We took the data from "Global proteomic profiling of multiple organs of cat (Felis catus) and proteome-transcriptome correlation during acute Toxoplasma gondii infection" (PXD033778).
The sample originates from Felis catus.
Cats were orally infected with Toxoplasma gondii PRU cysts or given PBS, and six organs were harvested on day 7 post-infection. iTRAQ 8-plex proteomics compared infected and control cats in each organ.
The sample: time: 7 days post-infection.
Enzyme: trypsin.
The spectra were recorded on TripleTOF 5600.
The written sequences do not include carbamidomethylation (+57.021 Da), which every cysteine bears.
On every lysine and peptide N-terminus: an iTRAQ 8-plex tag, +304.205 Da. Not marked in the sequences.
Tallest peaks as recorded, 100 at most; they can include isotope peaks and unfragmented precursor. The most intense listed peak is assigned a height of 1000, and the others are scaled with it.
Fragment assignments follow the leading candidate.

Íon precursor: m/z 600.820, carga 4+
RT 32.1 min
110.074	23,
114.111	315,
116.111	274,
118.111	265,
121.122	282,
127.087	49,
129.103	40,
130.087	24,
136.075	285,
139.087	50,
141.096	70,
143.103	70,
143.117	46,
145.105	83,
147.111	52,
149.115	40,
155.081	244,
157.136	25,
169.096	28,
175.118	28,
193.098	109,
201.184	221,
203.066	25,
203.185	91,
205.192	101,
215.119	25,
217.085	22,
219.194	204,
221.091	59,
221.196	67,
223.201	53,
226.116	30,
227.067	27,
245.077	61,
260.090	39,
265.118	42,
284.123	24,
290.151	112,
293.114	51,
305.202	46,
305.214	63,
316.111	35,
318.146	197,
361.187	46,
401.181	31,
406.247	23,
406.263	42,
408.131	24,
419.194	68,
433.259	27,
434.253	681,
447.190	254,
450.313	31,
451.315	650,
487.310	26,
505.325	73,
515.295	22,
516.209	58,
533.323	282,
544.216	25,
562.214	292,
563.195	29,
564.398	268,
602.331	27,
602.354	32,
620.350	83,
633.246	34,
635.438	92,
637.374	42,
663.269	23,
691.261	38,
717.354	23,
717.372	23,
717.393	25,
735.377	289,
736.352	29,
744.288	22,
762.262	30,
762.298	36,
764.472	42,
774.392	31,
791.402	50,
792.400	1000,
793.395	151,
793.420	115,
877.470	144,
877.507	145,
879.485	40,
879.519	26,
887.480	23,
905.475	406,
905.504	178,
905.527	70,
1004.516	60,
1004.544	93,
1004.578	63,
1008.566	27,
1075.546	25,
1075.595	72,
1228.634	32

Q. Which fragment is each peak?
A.
451.315	y1 +K
564.398	y2 +L
635.438	y3 +A
764.472	y4 +E
879.519	y5 +D
1008.566	y6 +E
1228.634	y8 +GY
434.253	b1 +E
533.323	b2 +V
620.350	b3 +S
735.377	b4 +D
792.400	b5 +G
905.475	b6 +I
1004.544	b7 +V
1075.595	b8 +A
717.372	b4-H2O
774.392	b5-H2O
887.480	b6-H2O
406.263	a1
505.325	a2
127.087	internal-PG-CO
155.081	internal-PG
169.096	internal-AP
193.098	internal-GY-CO
203.066	internal-SD
221.091	internal-GY
226.116	internal-APG
227.067	internal-ED-H2O
245.077	internal-ED
265.118	internal-YE-CO
293.114	internal-YE
316.111	internal-DEA
318.146	internal-PGY
562.214	internal-PGYED
136.075	Imm-Y
114.111	tag reporter
116.111	tag reporter
118.111	tag reporter
121.122	tag reporter

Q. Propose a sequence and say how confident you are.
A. EVSDGIVAPGYEDEALK
ID confidence: very high

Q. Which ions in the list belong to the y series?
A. y1, y2, y3, y4, y5, y6 and y8.